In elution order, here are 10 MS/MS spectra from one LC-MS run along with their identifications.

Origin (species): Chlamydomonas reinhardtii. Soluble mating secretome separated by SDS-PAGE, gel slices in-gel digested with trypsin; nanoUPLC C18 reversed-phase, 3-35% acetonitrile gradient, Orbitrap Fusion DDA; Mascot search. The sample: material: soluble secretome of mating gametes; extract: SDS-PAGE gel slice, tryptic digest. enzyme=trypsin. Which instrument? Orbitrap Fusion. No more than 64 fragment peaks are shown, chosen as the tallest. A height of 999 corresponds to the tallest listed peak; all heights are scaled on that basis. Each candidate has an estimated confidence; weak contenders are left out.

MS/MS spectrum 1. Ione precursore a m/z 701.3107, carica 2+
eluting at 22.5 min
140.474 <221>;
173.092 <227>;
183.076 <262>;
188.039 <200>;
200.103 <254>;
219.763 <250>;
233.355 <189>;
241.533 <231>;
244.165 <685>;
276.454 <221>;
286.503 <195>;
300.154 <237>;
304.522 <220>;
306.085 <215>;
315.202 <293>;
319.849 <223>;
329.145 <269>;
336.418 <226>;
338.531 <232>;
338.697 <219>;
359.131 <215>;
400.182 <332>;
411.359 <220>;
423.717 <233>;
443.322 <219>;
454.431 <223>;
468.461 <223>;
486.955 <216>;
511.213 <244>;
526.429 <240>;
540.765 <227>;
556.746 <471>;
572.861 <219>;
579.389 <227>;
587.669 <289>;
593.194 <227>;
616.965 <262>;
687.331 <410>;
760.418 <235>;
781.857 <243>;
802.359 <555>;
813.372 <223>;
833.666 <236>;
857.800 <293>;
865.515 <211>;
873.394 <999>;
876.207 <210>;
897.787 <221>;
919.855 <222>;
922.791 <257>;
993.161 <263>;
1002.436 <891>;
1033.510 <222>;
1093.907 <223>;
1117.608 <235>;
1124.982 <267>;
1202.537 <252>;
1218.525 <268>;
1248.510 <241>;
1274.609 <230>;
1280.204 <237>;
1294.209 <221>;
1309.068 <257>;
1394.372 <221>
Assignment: EAAQEADADGEAPK (very likely)
Ions assigned: 173.092: a2, 183.076: b2-H2O, 244.165: y2, 315.202: y3, 329.145: int AQE, 400.182: b4, 511.213: b5-H2O, 556.746: y11-H2O++, 687.331: y7, 802.359: y8, 873.394: y9, 1002.436: y10

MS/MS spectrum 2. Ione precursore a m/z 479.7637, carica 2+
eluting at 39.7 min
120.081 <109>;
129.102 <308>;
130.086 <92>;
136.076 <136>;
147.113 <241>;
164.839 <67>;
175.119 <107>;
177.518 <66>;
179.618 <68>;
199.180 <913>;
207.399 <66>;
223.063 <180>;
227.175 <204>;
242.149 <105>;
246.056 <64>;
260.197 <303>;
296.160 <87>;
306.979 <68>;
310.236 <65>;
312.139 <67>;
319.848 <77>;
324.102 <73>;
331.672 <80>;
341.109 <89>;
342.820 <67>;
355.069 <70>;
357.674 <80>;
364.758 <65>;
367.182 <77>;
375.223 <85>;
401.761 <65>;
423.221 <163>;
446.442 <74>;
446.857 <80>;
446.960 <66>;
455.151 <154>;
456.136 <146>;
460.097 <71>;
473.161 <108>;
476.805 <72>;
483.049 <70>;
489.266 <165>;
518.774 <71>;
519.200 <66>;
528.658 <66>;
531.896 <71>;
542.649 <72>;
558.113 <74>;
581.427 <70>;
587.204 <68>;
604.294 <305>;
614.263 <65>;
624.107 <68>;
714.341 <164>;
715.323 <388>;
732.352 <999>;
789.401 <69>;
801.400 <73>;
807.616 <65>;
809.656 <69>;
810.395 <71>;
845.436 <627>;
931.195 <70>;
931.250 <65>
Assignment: ILQDNDLK (near certain)
Ions assigned: 129.102: y1-H2O, 130.086: y1-NH3, 147.113: y1, 199.180: a2, 227.175: b2, 242.149: int LQ, 260.197: y2, 357.674: y6-H2O++, 375.223: y3, 423.221: y7++, 473.161: int QDND, 489.266: y4, 604.294: y5, 714.341: y6-H2O, 715.323: y6-NH3, 732.352: y6, 845.436: y7

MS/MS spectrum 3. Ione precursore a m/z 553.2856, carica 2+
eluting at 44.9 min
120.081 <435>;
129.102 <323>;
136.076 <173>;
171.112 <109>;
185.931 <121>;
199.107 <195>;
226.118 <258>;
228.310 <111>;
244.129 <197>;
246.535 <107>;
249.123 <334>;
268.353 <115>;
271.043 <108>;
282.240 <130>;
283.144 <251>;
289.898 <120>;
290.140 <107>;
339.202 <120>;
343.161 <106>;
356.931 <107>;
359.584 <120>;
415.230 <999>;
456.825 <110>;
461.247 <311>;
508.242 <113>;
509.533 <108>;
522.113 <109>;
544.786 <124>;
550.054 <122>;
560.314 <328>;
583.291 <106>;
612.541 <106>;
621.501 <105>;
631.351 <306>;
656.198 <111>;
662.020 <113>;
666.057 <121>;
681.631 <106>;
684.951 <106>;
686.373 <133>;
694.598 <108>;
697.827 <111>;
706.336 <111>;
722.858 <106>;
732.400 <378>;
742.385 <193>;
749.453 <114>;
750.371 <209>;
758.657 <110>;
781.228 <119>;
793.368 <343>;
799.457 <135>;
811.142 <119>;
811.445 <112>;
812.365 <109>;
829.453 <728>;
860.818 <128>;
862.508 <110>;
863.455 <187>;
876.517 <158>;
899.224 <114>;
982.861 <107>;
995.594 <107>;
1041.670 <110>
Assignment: FEPTAVSAGAR (near certain)
Ions assigned: 120.081: F immonium, 249.123: a2, 415.230: y9++, 461.247: y5, 560.314: y6, 631.351: y7, 732.400: y8, 811.445: y9-H2O, 829.453: y9

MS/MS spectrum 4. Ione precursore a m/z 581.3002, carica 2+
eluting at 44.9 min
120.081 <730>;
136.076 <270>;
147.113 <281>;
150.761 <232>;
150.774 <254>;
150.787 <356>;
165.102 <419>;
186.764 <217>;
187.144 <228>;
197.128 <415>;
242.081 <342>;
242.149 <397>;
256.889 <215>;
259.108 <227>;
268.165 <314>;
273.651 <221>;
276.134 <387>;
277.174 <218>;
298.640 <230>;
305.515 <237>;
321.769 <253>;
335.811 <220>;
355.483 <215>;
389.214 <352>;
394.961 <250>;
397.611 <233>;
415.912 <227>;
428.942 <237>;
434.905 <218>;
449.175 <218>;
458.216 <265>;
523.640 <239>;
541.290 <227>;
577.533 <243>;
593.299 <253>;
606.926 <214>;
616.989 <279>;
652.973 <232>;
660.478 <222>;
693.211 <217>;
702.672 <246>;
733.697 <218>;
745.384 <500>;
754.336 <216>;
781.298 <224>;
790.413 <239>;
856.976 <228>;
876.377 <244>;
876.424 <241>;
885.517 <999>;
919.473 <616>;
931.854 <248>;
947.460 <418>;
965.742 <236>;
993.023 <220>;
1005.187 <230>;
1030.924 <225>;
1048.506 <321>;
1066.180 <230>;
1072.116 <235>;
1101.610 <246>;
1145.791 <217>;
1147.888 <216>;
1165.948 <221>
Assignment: LTAMQEVNAGK (near certain)
Ions assigned: 147.113: y1, 187.144: a2, 197.128: b2-H2O, 268.165: b3-H2O, 389.214: y4, 745.384: y7, 876.424: y8, 947.460: y9, 1048.506: y10

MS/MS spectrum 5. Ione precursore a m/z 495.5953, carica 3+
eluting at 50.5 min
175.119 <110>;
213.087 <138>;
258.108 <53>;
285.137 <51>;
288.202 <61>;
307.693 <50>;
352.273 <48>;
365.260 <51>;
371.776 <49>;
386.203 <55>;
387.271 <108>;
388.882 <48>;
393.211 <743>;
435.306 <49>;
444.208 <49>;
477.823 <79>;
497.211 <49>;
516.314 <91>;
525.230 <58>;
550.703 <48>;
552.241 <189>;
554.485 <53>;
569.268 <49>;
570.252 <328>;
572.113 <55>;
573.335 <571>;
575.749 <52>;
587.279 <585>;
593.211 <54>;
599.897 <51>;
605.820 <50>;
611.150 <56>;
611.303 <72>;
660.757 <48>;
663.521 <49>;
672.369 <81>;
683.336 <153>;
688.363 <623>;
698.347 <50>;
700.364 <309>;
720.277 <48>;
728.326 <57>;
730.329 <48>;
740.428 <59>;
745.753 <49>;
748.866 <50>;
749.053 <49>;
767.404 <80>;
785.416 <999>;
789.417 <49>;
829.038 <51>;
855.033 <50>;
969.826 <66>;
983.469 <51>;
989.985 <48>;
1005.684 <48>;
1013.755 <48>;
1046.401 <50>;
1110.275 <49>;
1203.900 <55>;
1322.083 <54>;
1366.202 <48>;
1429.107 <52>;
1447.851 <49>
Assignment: KQESNLPDGEVLR (near certain)
Ions assigned: 175.119: y1, 213.087: int PD, 258.108: int QE, 285.137: b5-H2O++, 288.202: y2, 386.203: b3, 387.271: y3, 393.211: y7++, 444.208: int ESNL, 516.314: y4, 569.268: b5-H2O, 570.252: b5-NH3, 573.335: y5, 587.279: b5, 611.303: int PDGEVL, 672.369: a6, 683.336: b6-NH3, 688.363: y6, 700.364: b6, 767.404: y7-H2O, 785.416: y7

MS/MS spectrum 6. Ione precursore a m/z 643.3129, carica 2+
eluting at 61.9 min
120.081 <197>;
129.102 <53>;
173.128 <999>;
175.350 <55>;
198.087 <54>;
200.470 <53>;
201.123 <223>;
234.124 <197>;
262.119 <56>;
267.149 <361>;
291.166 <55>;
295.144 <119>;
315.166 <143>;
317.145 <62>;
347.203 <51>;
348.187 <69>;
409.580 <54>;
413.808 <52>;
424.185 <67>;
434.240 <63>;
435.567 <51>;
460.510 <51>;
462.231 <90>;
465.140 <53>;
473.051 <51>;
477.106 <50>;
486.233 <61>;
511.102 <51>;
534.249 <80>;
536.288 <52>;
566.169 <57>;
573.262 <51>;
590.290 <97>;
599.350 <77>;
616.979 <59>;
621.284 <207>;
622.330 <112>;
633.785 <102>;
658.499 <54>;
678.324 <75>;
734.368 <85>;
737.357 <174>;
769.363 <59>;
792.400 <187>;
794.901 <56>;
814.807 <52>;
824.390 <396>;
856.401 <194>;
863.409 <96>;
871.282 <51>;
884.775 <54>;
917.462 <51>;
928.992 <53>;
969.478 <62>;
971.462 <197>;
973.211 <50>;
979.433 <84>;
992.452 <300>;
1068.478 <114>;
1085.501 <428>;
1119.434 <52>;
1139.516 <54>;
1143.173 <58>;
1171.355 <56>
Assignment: TVNFSFQNSNK (near certain)
Ions assigned: 120.081: F immonium, 129.102: y1-H2O, 173.128: a2, 201.123: b2, 234.124: int NF-CO, 262.119: int NF, 315.166: b3, 348.187: y3, 434.240: a4, 462.231: b4, 486.233: y8++, 534.249: y9-H2O++, 573.262: y5-NH3, 590.290: y5, 678.324: b6-H2O, 737.357: y6, 824.390: b7, 971.462: y8, 1068.478: y9-NH3, 1085.501: y9, 1139.516: b10

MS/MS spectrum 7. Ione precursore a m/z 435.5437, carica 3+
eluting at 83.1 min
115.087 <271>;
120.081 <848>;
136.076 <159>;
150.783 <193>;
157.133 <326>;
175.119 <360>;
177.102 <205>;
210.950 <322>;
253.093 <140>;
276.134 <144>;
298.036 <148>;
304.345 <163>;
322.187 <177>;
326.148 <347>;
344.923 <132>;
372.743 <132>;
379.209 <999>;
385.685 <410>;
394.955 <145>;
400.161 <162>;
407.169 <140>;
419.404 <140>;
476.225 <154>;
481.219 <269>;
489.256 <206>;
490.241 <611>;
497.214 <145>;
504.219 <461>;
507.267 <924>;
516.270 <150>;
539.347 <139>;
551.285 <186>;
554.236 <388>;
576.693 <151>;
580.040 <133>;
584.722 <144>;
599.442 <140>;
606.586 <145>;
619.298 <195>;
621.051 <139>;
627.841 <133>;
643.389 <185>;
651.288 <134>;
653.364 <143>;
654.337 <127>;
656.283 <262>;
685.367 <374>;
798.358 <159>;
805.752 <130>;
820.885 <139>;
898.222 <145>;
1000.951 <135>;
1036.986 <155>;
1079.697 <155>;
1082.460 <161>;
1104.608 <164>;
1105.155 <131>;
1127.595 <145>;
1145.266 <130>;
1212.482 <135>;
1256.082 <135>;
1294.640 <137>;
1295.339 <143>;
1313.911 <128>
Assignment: GPDHFPFQGFR (near certain)
Ions assigned: 120.081: F immonium, 175.119: y1, 322.187: y2, 326.148: b6++, 379.209: y3, 400.161: int DHF, 407.169: b4, 489.256: y4-H2O, 490.241: y4-NH3, 497.214: int PDHF, 507.267: y4, 554.236: b5, 651.288: b6, 654.337: y5, 798.358: b7

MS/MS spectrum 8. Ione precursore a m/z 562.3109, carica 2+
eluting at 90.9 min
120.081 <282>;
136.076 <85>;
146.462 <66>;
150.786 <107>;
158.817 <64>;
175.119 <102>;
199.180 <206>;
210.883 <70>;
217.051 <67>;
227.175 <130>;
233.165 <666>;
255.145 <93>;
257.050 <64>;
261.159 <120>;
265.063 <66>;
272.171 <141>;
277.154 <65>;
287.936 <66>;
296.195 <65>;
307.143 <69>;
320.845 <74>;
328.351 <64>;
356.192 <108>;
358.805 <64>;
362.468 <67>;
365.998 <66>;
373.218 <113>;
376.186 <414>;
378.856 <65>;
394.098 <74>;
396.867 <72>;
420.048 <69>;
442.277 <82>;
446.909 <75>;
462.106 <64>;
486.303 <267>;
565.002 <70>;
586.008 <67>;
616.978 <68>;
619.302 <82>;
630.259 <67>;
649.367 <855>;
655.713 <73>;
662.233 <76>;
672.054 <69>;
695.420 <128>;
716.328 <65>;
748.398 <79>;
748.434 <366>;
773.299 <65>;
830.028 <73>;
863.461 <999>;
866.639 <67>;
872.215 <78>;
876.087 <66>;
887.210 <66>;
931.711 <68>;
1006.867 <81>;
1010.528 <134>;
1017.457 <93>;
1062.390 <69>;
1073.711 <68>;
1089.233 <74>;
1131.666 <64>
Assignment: LFDVYITPR (near certain)
Ions assigned: 120.081: F immonium, 136.076: Y immonium, 175.119: y1, 233.165: a2, 255.145: y2-NH3, 261.159: b2, 272.171: y2, 277.154: int YI, 356.192: y3-NH3, 373.218: y3, 376.186: b3, 486.303: y4, 649.367: y5, 748.434: y6, 863.461: y7, 1010.528: y8

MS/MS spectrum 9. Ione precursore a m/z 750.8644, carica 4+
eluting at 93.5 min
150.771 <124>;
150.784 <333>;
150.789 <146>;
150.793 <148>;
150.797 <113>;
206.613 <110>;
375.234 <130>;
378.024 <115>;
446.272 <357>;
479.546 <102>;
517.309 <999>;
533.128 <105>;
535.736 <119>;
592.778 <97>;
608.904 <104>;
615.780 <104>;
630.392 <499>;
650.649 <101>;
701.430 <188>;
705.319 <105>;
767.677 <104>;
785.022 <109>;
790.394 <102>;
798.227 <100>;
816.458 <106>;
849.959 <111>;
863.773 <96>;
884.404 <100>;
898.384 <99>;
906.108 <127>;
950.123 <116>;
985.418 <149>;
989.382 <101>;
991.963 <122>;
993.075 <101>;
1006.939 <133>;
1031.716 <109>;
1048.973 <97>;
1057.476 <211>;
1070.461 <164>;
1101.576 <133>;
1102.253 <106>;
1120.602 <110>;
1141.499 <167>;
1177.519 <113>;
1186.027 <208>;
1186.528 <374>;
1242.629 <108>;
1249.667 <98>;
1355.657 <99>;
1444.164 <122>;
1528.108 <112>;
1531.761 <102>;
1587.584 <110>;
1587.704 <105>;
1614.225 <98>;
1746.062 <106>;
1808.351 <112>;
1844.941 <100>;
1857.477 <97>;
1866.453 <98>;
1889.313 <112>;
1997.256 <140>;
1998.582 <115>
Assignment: EGVTGFHM[Oxidation]GALNPDKLDEADADALAATVR (very likely)
Ions assigned: 375.234: y3, 446.272: y4, 517.309: y5, 615.780: b12++, 630.392: y6, 701.430: y7, 705.319: b20+++, 816.458: y8, 985.418: b10-H2O, 1048.973: b20-NH3++, 1057.476: b20++, 1141.499: b22-H2O++, 1177.519: b23-NH3++, 1186.027: b23++, 1186.528: b23++ isotope

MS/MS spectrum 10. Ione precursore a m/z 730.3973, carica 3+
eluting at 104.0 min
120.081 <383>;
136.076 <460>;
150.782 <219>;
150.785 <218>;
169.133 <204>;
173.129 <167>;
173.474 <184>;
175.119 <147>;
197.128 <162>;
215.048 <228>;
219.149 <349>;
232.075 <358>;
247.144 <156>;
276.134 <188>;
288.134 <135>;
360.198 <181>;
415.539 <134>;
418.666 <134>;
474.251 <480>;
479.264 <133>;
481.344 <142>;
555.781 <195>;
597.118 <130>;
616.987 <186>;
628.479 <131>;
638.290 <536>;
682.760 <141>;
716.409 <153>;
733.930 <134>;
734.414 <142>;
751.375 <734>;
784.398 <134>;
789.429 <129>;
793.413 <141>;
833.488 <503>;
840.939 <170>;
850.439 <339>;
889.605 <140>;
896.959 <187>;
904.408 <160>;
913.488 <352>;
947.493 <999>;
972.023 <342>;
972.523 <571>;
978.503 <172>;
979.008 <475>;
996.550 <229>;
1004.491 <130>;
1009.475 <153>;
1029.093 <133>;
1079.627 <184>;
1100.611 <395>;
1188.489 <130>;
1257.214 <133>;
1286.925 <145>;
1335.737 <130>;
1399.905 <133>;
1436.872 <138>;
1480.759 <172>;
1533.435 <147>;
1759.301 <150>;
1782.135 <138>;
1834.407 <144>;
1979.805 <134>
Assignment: FVPIIHSSVVYPVIYDANR (very likely)
Ions assigned: 120.081: F immonium, 136.076: Y immonium, 175.119: y1, 219.149: a2, 247.144: b2, 360.198: y3, 474.251: y8++, 555.781: y9++, 638.290: y5, 751.375: y6, 850.439: y7, 947.493: y8, 972.023: y17++, 972.523: y17++ isotope, 1079.627: b10